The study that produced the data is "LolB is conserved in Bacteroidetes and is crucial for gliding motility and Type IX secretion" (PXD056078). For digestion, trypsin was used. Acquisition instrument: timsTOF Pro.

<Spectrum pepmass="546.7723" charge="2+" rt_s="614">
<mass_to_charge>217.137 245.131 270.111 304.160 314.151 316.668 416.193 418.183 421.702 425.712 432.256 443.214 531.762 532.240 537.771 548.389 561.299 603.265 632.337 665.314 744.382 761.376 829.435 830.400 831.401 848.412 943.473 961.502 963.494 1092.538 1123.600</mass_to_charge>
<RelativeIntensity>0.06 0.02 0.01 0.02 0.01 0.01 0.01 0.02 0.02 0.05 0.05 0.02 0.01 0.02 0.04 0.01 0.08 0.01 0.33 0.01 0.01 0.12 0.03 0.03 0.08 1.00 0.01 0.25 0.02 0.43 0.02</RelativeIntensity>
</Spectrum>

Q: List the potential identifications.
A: MISEAEKER
How sure: very strong

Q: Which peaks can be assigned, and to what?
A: 217.137 -> a2, 245.131 -> b2, 304.160 -> y2, 314.151 -> b3-H2O, 316.668 -> y5^2+, 416.193 -> y7-NH3^2+, 432.256 -> y3, 532.240 -> b5, 537.771 -> precursor-H2O^2+, 561.299 -> y4, 632.337 -> y5, 761.376 -> y6, 830.400 -> y7-H2O, 848.412 -> y7, 943.473 -> y8-H2O, 961.502 -> y8, 1092.538 -> precursor

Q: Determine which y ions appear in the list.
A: y2, y3, y4, y5, y6, y7 and y8.

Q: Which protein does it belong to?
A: Penicillin-binding protein 1A (mrcA, Q8KRN9), residues 250 to 258 (shared; other genes: 1).